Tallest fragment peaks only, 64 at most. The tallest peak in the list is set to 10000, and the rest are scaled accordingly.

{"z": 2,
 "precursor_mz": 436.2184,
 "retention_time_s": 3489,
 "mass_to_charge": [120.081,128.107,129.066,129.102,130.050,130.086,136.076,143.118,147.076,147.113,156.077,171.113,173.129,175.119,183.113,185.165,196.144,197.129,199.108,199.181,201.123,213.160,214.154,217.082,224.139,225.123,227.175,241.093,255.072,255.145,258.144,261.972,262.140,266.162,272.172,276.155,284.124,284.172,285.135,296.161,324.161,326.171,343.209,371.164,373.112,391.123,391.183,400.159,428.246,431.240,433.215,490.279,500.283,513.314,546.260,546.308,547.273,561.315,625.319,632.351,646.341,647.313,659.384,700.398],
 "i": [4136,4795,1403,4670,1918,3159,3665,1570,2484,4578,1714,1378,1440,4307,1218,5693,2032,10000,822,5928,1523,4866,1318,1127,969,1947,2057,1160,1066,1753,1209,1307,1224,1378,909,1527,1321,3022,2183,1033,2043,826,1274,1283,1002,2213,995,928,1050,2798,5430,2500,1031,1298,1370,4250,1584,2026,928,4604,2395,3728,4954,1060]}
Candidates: {"[Gln->pyro-Glu]-QLTDFHK": "almost certain"}
Mods: cyclisation to pyroglutamate on the N-terminus; Molecular formula: C40H58N10O12; Theoretical neutral mass: 870.4236 Da; Explained intensity: 29%; Backbone bonds with an ion: 5 of 6; Organism: Homo sapiens; Order not fixed by the main ion series: Q1-L2
Fragment assignments:
- 197.129: a2
- 129.102: y1-H2O
- 147.113: y1
- 120.081: immonium F
- 647.313: y5
- 130.086: y1-NH3
- 284.172: y2
- 431.240: y3
- 324.161: y5++
- 225.123: b2
- 266.162: y2-H2O
- 400.159: internal DFH
- 326.171: b3

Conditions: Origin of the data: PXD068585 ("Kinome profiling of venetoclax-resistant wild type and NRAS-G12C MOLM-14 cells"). Biological source: Homo sapiens. Sample details: strain: MOLM-14; material: cells; genotype: NRAS G12C; extract: multiplexed kinase inhibitor bead enrichment. The protease used was trypsin. Instrument = Q Exactive HF; fragmentation = HCD.